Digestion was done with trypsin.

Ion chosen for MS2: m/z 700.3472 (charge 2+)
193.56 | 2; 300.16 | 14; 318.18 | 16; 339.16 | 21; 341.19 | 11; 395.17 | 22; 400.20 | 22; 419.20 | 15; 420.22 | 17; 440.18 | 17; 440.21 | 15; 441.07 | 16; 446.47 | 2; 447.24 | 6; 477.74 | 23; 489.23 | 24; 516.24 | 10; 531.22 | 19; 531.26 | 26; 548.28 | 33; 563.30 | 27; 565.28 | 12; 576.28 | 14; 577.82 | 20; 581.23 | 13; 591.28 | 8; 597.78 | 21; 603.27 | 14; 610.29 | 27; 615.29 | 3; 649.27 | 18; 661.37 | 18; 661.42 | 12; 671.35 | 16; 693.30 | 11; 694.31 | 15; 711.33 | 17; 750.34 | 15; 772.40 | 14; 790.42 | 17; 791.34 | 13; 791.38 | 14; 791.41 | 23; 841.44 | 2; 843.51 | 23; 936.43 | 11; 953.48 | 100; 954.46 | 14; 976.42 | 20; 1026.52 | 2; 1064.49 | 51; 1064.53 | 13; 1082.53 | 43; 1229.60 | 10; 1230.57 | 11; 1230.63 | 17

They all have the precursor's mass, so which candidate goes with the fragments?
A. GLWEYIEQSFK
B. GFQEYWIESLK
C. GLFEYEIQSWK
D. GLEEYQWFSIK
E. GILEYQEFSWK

GLFEYEIQSWK, candidate C. Looking at matched b and y ions, we get 2 for A, 0 for B, 10 for C, 3 for D and 3 for E.

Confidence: confident, 99%
Ions assigned:
- 420.22: y(3)+
- 548.28: y(4)+
- 661.37: y(5)+
- 790.42: y(6)+
- 953.48: y(7)+
- 1082.53: y(8)+
- 1229.60: y(9)+
- 615.29: y(9)++
- 318.18: b(3)+
- 610.29: b(5)+
- 531.26: y(4)-NH3+
- 772.40: y(6)-H2O+
- 936.43: y(7)-NH3+
- 1064.49: y(8)-H2O+